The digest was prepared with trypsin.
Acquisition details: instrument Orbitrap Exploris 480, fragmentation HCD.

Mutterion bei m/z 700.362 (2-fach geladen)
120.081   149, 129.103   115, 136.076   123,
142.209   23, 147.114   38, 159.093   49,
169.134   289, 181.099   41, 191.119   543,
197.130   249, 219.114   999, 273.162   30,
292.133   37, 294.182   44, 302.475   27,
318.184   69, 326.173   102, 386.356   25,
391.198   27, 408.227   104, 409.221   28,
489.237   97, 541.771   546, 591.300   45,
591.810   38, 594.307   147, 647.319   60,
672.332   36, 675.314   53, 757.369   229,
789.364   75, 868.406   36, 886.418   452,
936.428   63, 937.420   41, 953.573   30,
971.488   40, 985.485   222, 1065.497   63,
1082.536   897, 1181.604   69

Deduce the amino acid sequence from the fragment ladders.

The precursor's neutral mass is 1398.709 Da, given m/z 700.362 and charge 2+.

Reading the y ions from the C-terminus, with water plus a proton (19.018) as the start:
y1 147.114: +128.096 = K
y2 294.182: +147.068 = F
y3 408.227: +114.045 = N
y4 594.307: +186.080 = W
y5 757.369: +163.062 = Y
y6 886.418: +129.049 = E
y7 985.485: +99.067 = V
y8 1082.536: +97.051 = P
y9 1181.604: +99.068 = V
Step from the last y ion to MH+: 218.11 = a gap (could be A + F, in either order)

b ladder (N-terminus first), start = proton (1.007):
b2 219.114: +218.107 = a gap (could be A + F, in either order)
b3 318.184: +99.070 = V

From these steps alone: [gap 218.107]VPVEYWNFK.

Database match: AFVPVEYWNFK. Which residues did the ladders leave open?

AF accounts for the 218.107 gap (calc. 218.106).
The whole peptide comes to 1398.697 Da, against 1398.709 measured.

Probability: 0.99
Assignments:
ion	m/z
immonium F	120.081
y1-H2O	129.103
immonium Y	136.076
y1	147.114
immonium W	159.093
internal VP-CO	169.134
a2	191.119
internal VP	197.130
b2	219.114
y2	294.182
b3	318.184
internal PVE	326.173
y3-NH3	391.198
y3	408.227
internal PVEY	489.237
y8²⁺	541.771
y9²⁺	591.300
y4	594.307
internal PVEYW	675.314
y5	757.369
internal PVEYWN	789.364
y6-H2O	868.406
y6	886.418
y7	985.485
y8	1082.536
y9	1181.604